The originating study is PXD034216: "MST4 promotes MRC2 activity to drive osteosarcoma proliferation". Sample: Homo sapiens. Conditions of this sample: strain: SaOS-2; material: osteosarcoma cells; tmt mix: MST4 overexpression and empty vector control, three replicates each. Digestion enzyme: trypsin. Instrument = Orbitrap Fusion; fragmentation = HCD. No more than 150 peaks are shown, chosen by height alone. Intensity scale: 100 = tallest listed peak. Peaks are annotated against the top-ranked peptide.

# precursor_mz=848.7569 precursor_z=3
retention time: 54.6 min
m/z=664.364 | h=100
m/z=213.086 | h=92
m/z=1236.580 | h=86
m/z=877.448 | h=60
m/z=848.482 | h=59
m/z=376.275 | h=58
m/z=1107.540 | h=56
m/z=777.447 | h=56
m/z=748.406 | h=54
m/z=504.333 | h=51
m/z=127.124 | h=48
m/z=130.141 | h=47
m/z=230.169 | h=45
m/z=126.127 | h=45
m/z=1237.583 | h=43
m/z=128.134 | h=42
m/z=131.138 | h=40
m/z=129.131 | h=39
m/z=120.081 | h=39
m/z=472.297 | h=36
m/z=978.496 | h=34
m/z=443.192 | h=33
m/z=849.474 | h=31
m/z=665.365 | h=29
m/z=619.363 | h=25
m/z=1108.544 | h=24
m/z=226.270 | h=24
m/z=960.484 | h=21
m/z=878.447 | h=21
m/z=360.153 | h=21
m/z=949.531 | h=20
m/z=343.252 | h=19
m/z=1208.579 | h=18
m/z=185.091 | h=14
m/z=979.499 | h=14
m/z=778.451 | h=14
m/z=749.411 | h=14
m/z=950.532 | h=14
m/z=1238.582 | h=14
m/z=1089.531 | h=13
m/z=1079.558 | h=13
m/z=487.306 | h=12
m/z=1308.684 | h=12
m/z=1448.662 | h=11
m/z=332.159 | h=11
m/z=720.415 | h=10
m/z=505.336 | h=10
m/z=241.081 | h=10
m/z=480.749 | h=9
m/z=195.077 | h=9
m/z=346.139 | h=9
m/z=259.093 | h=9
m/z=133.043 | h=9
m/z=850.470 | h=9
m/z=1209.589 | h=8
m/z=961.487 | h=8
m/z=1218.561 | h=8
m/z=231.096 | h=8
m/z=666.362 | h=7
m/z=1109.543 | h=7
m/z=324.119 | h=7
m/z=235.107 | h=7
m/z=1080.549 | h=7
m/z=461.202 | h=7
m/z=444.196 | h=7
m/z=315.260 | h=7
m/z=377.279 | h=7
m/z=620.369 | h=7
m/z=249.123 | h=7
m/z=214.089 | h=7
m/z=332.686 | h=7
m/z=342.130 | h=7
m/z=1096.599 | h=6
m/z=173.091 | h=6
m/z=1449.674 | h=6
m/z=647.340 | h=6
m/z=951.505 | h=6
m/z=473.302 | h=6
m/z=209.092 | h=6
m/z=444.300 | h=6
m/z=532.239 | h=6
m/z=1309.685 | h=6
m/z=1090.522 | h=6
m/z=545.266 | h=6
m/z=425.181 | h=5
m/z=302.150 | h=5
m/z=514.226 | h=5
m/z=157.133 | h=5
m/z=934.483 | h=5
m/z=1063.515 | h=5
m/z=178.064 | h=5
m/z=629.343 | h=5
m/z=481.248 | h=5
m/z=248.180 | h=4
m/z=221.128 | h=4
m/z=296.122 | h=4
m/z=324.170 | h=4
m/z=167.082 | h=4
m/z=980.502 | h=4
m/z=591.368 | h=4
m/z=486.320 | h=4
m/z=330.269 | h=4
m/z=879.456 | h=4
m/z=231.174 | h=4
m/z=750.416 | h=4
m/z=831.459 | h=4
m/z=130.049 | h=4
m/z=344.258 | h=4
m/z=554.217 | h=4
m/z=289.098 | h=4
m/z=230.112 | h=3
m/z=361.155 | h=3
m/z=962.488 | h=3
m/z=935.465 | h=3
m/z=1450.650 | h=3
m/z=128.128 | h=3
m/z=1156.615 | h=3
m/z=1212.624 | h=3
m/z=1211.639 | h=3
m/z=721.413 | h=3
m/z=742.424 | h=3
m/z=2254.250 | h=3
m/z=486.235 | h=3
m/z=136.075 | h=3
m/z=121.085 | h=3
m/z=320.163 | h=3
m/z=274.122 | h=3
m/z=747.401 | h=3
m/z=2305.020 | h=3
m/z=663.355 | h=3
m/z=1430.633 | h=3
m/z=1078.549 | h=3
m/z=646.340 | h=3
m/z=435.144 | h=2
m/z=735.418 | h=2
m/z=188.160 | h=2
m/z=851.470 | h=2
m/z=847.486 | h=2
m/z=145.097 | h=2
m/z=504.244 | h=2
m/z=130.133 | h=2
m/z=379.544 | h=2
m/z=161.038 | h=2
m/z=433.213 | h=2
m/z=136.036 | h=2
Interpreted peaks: 376.275 [y1+ +K(+229.16)] | 504.333 [y2+ +Q] | 664.364 [y3+ +C(+57.02)] | 332.686 [y3++] | 777.447 [y4+ +L] | 949.531 [y6+ +TA] | 1096.599 [y7+ +F] | 1308.684 [y9+ +PD] | 343.252 [b1+ +(+229.16)-L] | 472.297 [b2+ +E] | 619.363 [b3+ +F] | 748.406 [b4+ +E] | 877.448 [b5+ +E] | 978.496 [b6+ +T] | 1107.540 [b7+ +E] | 1236.580 [b8+ +E] | 1448.662 [b10+ +PD] | 486.320 [y2-H2O+] | 487.306 [y2-NH3+] | 647.340 [y3-NH3+] | 324.170 [y3-NH3++] | 831.459 [y5-NH3+] | 960.484 [b6-H2O+] | 1089.531 [b7-H2O+] | 1218.561 [b8-H2O+] | 315.260 [a1+] | 444.300 [a2+] | 591.368 [a3+] | 720.415 [a4+] | 1208.579 [a8+] | 145.097 [TA-CO internal] | 173.091 [TA internal] | 185.091 [PD-CO internal] | 213.086 [PD internal] | 221.128 [FT-CO internal] | 231.096 [ET internal] | 241.081 [EE-H2O internal] | 249.123 [FT internal] | 259.093 [EE internal] | 274.122 [LC(+57.02) internal] | 289.098 [C(+57.02)Q internal] | 324.119 [EPD-H2O internal] | 342.130 [EPD internal] | 360.153 [PDF internal] | 461.202 [PDFT internal] | 532.239 [PDFTA internal] | 120.081 [Imm-F] | 133.043 [Imm-C(cam)] | 230.169 [intact tag] | 126.127 [reporter ion] | 127.124 [reporter ion] | 128.128 [reporter ion] | 128.134 [reporter ion] | 129.131 [reporter ion] | 130.133 [reporter ion] | 130.141 [reporter ion] | 131.138 [reporter ion] | 121.085 [Imm-F M+1] | 214.089 [PD internal M+1] | 231.174 [intact tag M+1] | 344.258 [b1+ M+1] | 361.155 [PDF internal M+1] | 377.279 [y1+ M+1] | 473.302 [b2+ M+1] | 505.336 [y2+ M+1] | 620.369 [b3+ M+1] | 665.365 [y3+ M+1] | 721.413 [a4+ M+1] | 749.411 [b4+ M+1] | 750.416 [b4+ M+2] | 778.451 [y4+ M+1] | 878.447 [b5+ M+1] | 879.456 [b5+ M+2] | 950.532 [y6+ M+1] | 961.487 [b6-H2O+ M+1] | 962.488 [b6-H2O+ M+2] | 979.499 [b6+ M+1] | 980.502 [b6+ M+2] | 1108.544 [b7+ M+1] | 1109.543 [b7+ M+2] | 1209.589 [a8+ M+1] | 1237.583 [b8+ M+1] | 1238.582 [b8+ M+2] | 1309.685 [y9+ M+1] | 1449.674 [b10+ M+1]
Proposed sequence: (+229.16)-LEFEETEEPDFTALC(+57.02)QK(+229.16)
Match probability: 99%
Chemical formula: C107[13C]8H176N22[15N]2O38S; Calculated monoisotopic mass: 2543.2507 Da; Precursor mass error: -0.7 ppm; Bond coverage: 14 of 16; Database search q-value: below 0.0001; Source protein: Retinoblastoma-associated protein (RB1, P06400); Residues: 47-63; Organism: Homo sapiens